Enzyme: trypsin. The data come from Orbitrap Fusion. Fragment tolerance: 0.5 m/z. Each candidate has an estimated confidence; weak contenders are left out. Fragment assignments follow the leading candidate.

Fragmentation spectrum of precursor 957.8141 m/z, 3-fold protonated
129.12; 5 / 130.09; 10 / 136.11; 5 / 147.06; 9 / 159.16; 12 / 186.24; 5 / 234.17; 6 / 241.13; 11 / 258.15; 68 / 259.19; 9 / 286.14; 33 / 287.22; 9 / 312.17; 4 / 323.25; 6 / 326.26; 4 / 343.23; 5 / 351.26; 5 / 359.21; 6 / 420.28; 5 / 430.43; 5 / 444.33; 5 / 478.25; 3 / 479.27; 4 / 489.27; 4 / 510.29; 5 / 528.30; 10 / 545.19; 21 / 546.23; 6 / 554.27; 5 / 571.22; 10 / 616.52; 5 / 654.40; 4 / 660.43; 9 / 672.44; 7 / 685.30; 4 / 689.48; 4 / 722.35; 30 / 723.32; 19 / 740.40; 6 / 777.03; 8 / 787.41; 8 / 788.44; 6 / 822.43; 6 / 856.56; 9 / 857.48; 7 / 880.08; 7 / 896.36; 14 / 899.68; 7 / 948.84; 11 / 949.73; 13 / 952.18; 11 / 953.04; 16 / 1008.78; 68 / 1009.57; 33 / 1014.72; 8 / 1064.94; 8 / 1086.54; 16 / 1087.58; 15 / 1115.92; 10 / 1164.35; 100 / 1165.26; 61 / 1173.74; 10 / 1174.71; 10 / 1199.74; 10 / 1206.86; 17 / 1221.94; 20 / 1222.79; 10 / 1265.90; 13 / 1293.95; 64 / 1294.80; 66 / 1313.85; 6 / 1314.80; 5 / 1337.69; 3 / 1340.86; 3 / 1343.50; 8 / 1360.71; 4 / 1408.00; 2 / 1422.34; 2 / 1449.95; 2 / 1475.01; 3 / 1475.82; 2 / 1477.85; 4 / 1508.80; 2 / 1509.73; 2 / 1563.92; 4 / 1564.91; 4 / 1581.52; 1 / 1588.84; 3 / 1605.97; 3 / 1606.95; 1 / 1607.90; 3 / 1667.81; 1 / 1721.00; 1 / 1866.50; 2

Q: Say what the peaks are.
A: y1 +K 147.06, y2 +S 234.17, y4 +ED 478.25, y6 +PF 722.35, y12 1360.71, y18^2 1008.78, y19^2 +L 1064.94, y20^2 +T 1115.92, y21^2 +P 1164.35, y22^2 +D 1221.94, y24^2 +GS 1293.95, b2 +WV 286.14, b3 +G 343.23, b5 +SD 545.19, b8 +PTL 856.56, y1-18 129.12, y1-17 130.09, a2 258.15, y25^2 or y12-17 1343.50, precursor-18^3 952.18, imm W 159.16, b5 13C 546.23

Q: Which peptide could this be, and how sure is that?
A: WVGSDPTLPAFLLNSHTDVVPFEDSK (0.99)

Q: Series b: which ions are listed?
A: b2, b3, b5 and b8.

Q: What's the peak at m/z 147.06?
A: Identity of m/z 147.06: y1 - the last residue (K), charge 1+.

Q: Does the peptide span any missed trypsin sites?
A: It has none.